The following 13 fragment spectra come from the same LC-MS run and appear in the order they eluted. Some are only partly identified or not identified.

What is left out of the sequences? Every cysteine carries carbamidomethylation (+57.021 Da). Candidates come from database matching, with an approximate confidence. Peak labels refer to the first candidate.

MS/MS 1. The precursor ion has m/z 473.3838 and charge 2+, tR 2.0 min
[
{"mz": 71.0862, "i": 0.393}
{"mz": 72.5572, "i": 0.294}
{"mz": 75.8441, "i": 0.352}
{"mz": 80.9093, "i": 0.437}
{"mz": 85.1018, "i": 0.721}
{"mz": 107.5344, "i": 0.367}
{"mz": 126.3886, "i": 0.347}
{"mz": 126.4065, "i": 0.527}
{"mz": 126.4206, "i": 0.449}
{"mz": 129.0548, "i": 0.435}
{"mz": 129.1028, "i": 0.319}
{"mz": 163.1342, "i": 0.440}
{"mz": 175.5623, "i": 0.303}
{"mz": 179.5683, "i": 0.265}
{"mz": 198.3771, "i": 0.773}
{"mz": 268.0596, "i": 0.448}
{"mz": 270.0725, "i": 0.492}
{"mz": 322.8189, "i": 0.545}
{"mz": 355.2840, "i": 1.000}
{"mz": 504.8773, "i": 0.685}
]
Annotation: -
Shortlist: no confident match

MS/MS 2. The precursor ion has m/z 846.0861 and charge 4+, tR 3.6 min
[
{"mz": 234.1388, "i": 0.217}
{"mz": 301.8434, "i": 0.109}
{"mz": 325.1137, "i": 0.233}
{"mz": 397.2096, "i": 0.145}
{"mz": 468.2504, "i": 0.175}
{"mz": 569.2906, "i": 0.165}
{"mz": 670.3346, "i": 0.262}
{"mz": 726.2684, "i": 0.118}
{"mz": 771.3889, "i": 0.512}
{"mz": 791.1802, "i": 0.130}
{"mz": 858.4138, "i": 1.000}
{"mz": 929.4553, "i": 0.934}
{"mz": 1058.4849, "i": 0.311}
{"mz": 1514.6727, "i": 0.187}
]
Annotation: -
Shortlist: unknown

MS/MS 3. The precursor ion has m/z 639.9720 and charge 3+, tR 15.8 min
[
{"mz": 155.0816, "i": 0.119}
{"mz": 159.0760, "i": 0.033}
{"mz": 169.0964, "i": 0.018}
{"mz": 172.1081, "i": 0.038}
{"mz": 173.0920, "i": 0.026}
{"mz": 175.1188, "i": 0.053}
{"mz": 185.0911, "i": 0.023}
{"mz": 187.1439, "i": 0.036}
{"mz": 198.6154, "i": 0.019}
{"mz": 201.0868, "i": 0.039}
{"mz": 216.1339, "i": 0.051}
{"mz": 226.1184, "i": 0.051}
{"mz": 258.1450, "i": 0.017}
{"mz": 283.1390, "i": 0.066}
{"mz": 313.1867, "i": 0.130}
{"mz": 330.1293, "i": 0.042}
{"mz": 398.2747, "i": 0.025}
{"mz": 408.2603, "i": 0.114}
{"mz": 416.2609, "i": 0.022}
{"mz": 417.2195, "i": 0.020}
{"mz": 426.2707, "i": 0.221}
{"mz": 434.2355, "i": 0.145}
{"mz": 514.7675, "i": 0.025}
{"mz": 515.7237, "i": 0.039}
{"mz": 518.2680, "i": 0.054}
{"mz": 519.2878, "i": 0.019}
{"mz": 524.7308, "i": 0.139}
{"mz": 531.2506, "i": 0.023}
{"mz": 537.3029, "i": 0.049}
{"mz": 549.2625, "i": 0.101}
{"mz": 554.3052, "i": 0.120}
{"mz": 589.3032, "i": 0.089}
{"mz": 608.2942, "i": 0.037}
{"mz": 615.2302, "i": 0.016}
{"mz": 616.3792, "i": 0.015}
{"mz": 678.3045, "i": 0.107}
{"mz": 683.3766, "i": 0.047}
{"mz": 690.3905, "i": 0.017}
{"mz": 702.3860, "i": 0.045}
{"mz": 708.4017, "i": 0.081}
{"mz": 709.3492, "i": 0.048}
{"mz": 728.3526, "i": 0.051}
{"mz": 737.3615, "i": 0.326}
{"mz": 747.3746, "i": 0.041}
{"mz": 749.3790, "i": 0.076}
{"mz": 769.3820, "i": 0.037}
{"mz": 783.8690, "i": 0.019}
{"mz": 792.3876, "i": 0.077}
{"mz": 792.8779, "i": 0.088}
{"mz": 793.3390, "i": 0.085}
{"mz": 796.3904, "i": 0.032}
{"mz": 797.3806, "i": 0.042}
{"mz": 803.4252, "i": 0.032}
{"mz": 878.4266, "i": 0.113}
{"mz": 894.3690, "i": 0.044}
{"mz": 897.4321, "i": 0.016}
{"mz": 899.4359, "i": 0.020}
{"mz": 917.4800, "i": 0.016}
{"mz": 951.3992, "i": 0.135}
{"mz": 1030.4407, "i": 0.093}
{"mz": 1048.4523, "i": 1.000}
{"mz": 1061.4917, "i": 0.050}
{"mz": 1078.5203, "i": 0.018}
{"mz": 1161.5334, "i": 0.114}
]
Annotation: -
Shortlist: none found

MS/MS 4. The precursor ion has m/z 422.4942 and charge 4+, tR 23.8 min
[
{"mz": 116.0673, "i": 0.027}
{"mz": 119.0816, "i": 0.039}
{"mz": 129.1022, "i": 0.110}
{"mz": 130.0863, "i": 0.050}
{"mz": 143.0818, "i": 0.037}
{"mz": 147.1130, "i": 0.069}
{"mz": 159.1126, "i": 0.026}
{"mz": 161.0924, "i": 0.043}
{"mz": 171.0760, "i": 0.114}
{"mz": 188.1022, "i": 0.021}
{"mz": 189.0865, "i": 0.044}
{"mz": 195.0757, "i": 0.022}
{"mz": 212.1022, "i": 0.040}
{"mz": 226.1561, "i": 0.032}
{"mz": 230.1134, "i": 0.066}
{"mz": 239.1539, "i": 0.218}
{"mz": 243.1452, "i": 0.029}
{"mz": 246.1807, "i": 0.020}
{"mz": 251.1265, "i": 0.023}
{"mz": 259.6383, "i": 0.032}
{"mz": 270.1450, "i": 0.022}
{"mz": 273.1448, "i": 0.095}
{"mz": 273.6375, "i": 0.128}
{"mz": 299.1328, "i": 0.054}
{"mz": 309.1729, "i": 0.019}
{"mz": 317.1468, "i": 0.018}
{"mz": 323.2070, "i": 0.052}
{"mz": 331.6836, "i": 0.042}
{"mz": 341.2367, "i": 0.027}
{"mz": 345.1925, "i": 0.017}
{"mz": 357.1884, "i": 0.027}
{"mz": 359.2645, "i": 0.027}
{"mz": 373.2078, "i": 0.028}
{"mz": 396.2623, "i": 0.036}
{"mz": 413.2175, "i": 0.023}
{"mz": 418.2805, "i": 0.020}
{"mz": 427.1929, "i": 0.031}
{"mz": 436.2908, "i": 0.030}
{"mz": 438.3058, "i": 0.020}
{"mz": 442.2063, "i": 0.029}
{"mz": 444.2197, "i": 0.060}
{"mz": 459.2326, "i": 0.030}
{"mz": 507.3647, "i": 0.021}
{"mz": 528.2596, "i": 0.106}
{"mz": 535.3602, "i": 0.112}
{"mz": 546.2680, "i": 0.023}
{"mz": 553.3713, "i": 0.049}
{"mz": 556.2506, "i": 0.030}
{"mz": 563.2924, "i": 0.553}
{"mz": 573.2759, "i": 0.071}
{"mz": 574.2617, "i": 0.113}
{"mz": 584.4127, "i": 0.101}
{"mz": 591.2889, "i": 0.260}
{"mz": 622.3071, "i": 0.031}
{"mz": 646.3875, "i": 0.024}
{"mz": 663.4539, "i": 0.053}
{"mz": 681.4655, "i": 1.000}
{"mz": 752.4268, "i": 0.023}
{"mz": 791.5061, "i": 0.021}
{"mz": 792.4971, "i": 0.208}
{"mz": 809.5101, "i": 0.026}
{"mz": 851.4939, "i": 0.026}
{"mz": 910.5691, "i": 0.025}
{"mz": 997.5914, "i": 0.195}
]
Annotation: -
Shortlist: not identified

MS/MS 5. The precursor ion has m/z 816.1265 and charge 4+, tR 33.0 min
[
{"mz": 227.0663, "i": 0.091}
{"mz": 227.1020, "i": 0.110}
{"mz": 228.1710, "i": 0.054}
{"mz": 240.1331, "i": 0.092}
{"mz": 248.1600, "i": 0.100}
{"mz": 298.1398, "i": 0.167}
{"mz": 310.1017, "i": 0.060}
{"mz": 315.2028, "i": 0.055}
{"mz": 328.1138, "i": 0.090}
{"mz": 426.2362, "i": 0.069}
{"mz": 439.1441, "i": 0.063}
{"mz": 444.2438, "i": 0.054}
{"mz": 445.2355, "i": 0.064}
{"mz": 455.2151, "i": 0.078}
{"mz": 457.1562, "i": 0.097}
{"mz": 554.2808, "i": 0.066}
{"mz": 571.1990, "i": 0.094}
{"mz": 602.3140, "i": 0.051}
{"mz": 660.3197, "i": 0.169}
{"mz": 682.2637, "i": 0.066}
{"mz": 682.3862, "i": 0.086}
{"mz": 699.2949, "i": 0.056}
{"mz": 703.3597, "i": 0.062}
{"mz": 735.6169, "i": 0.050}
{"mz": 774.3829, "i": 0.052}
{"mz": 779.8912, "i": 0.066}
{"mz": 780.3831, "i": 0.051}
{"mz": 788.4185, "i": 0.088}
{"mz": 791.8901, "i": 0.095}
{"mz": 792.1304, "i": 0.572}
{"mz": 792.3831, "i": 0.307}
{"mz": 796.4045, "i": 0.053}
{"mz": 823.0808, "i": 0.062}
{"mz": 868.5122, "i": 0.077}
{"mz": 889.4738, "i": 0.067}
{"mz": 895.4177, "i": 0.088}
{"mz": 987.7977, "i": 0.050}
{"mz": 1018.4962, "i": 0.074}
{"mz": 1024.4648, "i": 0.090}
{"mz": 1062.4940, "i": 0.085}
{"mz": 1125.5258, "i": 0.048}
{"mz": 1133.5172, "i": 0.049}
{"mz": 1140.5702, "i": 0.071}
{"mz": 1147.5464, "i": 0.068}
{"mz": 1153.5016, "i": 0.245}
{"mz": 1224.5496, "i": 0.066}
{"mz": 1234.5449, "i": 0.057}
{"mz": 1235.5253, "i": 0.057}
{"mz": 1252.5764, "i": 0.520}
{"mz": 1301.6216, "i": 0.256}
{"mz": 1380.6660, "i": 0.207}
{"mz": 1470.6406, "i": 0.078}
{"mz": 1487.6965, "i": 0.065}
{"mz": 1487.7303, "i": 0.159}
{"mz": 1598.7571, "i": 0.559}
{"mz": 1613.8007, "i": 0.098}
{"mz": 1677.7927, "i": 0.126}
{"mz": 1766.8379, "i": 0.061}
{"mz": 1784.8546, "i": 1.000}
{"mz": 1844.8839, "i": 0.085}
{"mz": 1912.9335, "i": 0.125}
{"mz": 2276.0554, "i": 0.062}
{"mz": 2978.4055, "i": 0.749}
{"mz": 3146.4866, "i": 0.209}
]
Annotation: -
Shortlist: no reliable match

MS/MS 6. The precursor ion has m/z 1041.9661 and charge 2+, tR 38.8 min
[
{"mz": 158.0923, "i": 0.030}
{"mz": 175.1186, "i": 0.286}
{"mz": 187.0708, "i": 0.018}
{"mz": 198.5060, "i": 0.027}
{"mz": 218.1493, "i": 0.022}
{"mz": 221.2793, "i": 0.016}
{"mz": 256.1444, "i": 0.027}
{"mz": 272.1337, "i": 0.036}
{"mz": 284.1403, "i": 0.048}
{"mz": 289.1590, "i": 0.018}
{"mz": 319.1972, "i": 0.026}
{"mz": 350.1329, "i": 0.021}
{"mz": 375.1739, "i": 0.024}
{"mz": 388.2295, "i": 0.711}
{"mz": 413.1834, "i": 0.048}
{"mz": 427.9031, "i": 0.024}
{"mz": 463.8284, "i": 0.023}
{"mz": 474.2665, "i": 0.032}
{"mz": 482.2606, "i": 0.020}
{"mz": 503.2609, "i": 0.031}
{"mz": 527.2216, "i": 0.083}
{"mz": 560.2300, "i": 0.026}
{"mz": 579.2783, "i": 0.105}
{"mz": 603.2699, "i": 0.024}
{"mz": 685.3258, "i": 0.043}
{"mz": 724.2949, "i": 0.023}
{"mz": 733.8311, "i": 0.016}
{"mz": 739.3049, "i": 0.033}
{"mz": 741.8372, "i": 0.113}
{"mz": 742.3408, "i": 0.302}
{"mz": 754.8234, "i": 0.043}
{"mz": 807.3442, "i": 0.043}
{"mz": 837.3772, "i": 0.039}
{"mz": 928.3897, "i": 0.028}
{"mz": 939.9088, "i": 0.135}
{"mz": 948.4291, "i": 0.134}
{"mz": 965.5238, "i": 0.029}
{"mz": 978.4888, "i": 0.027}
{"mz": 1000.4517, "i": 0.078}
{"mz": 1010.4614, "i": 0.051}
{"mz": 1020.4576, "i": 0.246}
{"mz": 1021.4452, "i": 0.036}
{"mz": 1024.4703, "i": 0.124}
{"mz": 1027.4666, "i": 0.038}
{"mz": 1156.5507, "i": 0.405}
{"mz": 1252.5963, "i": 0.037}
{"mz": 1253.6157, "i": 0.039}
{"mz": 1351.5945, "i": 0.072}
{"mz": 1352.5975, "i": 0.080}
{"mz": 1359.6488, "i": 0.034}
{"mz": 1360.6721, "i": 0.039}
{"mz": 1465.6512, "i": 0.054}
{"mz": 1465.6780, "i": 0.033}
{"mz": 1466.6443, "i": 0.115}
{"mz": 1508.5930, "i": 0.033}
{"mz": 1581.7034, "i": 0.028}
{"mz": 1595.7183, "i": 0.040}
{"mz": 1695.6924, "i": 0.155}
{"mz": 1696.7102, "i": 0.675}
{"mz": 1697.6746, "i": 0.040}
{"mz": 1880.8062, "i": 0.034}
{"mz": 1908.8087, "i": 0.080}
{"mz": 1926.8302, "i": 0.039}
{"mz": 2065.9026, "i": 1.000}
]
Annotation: 175.12 is y1, 289.16 is y2, 388.23 is y3, 503.26 is y4, 837.38 is y8, 1000.45 is y9, 1156.55 is y10, 741.84 is y13++, 1695.69 is b15, 1908.81 is b17, 158.09 is y1-NH3, 272.13 is y2-NH3, 1351.59 is y12-NH3, 1465.65 is y13-NH3, 1880.81 is a17, 413.18 is internal PWE, 527.22 is internal PWEN, 739.30 is internal PWENPD, 1352.60 is y12-NH3 M+1
Shortlist:
* STPWENPDRYGGGYDVNR (0.90)
PTMs: none | Precursor mass error: -0.7 ppm | Cleavages seen: 8 of 17 | Species: Sordaria macrospora | Order taken from the database: S1-E5, N6-D8, G11-Y14

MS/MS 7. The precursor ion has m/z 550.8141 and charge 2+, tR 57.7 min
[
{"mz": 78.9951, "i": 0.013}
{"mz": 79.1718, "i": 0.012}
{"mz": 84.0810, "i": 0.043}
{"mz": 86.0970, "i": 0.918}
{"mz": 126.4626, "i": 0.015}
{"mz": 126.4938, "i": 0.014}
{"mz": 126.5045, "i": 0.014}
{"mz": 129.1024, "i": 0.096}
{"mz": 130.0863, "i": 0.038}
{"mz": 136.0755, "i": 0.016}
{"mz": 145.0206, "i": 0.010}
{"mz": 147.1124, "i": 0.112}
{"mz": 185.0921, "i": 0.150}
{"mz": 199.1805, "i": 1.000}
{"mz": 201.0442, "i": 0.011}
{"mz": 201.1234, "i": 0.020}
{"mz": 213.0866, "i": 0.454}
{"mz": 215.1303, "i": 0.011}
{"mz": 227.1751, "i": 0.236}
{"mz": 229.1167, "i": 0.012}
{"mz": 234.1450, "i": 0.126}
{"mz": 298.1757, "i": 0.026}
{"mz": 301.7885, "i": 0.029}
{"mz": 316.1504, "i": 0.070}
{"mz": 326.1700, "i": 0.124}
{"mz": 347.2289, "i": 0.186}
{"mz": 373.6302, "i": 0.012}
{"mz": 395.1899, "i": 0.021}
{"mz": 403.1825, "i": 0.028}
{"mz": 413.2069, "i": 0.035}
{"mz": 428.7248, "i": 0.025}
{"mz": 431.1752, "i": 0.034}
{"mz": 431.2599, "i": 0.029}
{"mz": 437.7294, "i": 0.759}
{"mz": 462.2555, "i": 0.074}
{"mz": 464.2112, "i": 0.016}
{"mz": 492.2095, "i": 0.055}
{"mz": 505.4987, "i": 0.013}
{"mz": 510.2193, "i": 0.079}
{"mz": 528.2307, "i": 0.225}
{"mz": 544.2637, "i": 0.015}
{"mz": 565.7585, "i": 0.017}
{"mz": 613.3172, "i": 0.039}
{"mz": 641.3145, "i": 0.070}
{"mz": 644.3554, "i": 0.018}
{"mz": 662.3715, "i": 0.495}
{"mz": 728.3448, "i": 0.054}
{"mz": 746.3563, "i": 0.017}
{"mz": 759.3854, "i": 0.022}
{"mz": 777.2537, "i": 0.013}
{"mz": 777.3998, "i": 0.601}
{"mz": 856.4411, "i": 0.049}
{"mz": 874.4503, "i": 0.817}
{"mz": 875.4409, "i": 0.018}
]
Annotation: -
Shortlist: no peptide assigned

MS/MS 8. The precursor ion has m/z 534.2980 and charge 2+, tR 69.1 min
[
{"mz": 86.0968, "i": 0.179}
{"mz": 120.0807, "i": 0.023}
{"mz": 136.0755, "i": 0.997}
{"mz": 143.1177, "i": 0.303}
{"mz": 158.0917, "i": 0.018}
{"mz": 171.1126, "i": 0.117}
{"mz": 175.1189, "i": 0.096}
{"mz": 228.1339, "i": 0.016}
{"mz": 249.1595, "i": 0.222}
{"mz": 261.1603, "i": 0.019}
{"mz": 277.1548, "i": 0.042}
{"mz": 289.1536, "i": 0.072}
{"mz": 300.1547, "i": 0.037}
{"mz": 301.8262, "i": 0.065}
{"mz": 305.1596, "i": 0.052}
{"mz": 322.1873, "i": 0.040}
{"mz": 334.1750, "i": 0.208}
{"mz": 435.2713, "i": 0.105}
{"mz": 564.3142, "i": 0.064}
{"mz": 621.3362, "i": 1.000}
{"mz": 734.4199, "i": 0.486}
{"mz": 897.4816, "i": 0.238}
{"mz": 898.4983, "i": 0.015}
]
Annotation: -
Shortlist: unknown

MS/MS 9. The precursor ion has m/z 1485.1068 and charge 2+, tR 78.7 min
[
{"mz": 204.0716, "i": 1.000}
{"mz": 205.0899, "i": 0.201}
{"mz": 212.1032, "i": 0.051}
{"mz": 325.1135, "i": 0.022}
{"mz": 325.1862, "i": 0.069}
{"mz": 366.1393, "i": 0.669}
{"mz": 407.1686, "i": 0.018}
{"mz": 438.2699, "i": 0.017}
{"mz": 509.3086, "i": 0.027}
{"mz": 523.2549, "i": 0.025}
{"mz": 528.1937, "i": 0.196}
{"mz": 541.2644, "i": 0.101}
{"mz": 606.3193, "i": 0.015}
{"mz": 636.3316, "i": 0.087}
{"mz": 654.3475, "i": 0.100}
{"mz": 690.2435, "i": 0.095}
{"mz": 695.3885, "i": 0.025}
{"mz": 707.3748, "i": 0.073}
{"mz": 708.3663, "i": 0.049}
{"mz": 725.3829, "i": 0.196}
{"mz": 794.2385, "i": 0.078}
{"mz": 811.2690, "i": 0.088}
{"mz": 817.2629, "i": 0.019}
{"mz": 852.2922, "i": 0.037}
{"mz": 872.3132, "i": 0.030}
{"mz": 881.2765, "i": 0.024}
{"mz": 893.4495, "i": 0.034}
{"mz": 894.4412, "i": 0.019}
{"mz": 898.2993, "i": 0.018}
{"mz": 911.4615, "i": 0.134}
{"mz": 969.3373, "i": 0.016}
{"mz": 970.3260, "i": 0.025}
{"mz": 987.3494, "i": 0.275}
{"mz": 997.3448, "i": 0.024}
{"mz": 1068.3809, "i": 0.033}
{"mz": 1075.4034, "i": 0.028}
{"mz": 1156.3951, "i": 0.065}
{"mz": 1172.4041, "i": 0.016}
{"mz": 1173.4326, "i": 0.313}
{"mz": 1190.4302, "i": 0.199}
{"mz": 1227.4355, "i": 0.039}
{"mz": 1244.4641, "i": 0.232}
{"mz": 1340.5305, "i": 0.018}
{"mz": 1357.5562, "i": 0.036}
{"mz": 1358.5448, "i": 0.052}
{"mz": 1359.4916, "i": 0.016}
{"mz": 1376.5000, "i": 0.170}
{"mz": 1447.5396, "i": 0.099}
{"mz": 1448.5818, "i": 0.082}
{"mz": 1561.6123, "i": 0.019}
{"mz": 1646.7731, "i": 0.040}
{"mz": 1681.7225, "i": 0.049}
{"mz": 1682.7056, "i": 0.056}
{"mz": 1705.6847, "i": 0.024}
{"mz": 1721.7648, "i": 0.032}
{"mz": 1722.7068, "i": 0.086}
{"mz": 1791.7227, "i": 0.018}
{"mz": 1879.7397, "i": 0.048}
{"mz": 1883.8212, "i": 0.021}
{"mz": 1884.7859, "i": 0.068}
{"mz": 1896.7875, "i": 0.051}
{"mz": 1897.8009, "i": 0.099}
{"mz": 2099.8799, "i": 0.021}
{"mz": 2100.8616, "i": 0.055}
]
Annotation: -
Shortlist: no peptide assigned

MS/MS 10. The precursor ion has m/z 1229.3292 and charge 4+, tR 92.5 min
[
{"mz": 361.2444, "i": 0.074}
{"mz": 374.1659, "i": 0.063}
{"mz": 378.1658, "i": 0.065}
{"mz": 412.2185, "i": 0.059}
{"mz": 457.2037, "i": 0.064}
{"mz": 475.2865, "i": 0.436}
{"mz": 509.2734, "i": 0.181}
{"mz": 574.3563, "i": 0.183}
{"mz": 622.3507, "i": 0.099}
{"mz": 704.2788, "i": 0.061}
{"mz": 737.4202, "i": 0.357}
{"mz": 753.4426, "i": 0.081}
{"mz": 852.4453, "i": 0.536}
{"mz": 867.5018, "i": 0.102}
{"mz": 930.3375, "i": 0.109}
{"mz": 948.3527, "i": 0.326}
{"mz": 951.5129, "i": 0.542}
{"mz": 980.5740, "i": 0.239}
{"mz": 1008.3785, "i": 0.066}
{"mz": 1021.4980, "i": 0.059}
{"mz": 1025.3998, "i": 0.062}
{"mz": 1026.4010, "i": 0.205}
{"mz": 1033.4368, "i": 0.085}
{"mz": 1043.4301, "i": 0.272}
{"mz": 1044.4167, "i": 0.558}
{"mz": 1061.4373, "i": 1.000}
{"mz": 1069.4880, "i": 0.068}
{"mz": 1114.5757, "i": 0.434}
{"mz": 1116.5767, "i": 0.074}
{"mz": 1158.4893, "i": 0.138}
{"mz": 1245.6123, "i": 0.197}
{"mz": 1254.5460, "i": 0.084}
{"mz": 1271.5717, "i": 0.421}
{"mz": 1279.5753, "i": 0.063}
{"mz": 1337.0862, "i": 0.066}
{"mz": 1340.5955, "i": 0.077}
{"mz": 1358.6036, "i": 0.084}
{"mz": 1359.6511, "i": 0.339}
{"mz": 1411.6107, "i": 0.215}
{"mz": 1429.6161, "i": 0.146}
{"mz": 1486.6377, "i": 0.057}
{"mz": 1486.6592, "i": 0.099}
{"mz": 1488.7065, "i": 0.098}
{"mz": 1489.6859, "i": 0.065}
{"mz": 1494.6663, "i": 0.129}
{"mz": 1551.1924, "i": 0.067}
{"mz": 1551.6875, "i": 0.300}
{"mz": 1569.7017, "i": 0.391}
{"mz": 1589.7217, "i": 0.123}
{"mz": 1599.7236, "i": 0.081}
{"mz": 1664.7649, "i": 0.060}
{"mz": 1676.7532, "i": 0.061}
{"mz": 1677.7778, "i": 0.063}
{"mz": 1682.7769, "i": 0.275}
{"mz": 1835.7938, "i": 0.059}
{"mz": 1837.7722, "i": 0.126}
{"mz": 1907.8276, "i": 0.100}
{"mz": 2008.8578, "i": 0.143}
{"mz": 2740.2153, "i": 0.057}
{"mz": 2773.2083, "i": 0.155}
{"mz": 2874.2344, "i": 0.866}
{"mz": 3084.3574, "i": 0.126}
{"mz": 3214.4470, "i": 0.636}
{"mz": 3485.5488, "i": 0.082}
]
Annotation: -
Shortlist: no reliable match

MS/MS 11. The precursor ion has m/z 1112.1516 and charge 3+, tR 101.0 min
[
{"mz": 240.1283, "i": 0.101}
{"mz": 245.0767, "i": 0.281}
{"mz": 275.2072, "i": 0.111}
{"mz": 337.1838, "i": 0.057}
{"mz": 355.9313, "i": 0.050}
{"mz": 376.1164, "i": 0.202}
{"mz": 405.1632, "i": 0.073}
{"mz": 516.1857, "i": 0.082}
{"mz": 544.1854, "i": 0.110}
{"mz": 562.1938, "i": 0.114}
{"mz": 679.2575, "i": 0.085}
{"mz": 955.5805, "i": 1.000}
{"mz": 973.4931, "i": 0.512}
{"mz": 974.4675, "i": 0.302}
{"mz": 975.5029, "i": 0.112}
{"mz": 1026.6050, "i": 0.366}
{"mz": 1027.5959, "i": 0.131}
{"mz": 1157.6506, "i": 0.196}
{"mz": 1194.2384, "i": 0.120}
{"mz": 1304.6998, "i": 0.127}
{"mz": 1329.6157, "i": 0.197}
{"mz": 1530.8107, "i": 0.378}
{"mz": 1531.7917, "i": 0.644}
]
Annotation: -
Shortlist: unidentified

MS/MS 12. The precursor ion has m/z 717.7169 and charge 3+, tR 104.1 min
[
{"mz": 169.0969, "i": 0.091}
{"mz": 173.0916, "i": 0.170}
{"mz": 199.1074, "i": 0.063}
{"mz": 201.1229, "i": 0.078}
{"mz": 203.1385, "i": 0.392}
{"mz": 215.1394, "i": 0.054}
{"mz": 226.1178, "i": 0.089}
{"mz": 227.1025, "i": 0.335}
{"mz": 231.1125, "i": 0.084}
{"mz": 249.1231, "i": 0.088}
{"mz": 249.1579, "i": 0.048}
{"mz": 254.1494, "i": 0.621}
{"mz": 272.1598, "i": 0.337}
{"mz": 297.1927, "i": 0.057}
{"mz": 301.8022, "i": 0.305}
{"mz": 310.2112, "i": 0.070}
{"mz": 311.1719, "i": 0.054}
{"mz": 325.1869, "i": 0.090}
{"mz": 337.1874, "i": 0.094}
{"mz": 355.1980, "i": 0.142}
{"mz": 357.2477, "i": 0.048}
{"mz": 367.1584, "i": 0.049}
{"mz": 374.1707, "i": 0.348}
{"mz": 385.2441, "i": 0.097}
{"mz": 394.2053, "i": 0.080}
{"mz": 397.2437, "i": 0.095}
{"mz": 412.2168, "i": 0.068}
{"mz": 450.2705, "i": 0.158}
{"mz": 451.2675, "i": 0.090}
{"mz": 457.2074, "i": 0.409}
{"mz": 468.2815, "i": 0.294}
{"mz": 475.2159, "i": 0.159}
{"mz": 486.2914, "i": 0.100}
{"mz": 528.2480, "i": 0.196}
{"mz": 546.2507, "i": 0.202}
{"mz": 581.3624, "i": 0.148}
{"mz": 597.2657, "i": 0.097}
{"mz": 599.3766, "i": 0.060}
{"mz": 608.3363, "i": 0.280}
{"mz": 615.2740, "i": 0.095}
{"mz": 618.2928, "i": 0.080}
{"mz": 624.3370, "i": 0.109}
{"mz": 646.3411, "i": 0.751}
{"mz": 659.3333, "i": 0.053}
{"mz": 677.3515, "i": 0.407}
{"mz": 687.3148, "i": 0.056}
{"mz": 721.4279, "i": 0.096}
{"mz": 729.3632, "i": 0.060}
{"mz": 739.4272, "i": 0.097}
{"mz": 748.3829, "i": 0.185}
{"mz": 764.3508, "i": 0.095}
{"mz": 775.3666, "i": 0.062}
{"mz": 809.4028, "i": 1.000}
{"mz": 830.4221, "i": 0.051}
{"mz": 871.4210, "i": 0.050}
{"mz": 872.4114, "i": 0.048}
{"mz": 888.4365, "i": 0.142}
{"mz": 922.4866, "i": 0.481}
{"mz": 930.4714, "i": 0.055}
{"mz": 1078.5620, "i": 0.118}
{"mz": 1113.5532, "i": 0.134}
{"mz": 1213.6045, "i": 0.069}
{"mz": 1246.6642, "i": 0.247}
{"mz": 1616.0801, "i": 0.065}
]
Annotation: -
Shortlist: no peptide assigned

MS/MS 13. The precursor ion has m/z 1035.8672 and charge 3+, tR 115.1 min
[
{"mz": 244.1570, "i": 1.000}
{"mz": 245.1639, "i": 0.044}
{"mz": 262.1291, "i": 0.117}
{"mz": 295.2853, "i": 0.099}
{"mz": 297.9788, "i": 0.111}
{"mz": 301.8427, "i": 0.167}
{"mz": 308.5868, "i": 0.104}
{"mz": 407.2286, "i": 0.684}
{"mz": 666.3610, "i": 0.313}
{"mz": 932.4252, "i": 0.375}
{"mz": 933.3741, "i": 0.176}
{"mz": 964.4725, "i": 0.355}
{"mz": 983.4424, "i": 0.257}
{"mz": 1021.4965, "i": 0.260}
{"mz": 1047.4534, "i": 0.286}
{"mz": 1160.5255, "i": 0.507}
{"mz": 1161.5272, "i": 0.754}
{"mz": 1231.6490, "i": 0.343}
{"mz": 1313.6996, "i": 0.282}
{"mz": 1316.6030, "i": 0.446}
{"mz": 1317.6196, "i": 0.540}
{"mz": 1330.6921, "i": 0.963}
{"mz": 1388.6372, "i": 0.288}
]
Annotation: 407.23 is y3, 932.43 is y8, 1047.45 is y9, 1160.53 is y10, 1316.60 is y12, 964.47 is b9, 1021.50 is b10, 1231.65 is b12, 1330.69 is b13, 983.44 is y9-CH4SO, 1313.70 is b13-NH3
Shortlist:
* VFSGFGQQLGPIVLFGAAGVIDGM[Oxidation]SAYYPK (0.90)
PTMs: oxidation on M24 | Precursor mass error: +3.7 ppm | Cleavages seen: 9 of 29 | Species: Sordaria macrospora | Order taken from the database: V1-L9, P11-I12, L14-A18, G19-V20, G23-Y27, Y28-K30

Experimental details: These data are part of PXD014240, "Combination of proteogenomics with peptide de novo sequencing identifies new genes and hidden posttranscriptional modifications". Sample from Sordaria macrospora. Recorded for this sample: strain: R19027 (wild type); genotype: wild type; genome: PRJNA391581; material: mycelium; time: 7 days; medium: BMM liquid medium; method: trypsin digestion, pH 8. Protein cleavage by trypsin.